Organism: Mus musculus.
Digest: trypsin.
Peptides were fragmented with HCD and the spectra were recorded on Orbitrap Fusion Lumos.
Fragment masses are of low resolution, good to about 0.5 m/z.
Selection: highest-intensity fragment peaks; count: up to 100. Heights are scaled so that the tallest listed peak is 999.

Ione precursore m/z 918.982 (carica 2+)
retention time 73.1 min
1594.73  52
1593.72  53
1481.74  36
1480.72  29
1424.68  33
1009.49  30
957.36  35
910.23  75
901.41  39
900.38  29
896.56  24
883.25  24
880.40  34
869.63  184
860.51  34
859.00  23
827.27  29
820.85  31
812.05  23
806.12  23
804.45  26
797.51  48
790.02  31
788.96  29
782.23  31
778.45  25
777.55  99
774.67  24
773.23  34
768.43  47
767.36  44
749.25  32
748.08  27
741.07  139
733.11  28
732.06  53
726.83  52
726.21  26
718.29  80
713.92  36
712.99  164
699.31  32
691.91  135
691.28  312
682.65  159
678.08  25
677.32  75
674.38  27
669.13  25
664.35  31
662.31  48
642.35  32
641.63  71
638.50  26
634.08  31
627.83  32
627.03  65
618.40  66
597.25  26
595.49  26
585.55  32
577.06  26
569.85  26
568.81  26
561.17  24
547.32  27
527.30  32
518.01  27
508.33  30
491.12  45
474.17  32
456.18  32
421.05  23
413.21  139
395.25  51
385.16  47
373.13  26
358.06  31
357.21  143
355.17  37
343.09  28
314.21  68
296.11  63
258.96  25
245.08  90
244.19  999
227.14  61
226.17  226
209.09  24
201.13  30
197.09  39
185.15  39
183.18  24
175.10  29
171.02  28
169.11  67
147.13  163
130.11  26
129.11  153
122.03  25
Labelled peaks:
147.13	y1
244.19	y2
357.21	y3
664.35	y11^2
1424.68	y12
712.99	y12^2
777.55	y13^2
869.63	y15^2
197.09	b2
413.21	b4
638.50	b6
767.36	b7
880.40	b8
1009.49	b9
691.28	b12^2
1480.72	b13
741.07	b13^2
1593.72	b14
129.11	y1-H2O
226.17	y2-H2O
395.25	b4-H2O
169.11	a2
385.16	a4
358.06	y3 iso1
1594.73	b14 iso1
Interpretation: VPSEPKELEENEVIPK
Chance of being right: 99%
Explained intensity: 53% | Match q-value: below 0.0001 | Neutral mass: 1835.949 Da | Stretches of unproven order: E10-E12